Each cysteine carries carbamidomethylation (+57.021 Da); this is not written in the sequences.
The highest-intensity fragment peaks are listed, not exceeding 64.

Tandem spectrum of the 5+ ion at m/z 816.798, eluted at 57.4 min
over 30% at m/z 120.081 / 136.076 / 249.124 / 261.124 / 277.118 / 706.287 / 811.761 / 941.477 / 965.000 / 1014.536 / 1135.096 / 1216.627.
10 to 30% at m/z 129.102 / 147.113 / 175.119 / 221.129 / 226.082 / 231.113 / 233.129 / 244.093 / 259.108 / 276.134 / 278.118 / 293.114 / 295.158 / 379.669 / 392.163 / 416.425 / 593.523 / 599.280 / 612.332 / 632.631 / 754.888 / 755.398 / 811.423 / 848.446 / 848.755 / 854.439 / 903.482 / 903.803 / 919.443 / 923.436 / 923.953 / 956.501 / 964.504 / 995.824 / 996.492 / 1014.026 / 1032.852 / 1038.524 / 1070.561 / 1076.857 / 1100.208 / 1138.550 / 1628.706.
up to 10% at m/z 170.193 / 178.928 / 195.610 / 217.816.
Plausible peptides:
1) EFIPYMANEYNFQYELVQYKWPRWLHQQTEK picked at isotope +1 - 80%
2) another sequence or form - 20%
Fragment assignments: immonium F = 120.081, y1-H2O = 129.102, immonium Y = 136.076, y1 = 147.113, NE-H2O internal = 226.082, PY-CO internal = 233.129, NE internal = 244.093, a2 = 249.124, b2-H2O = 259.108, PY internal = 261.124, FQ internal = 276.134, b2 = 277.118, EY internal = 293.114, y7 3+ = 295.158, PYM internal = 392.163, PYMANE internal = 706.287, y11 2+ = 754.888, y18 3+ = 811.423, y18 3+ M+1 = 811.761, y14 2+ = 964.504, y14 2+ M+1 = 965.000, y15 2+ = 1014.026, y15 2+ M+1 = 1014.536, y23 3+ = 1038.524, y16 2+ = 1070.561, y25 3+ = 1100.208, y17 2+ = 1135.096, y18 2+ = 1216.627

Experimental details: Taxonomy: Homo sapiens. Cleavage enzyme: trypsin. Fragmentation | HCD.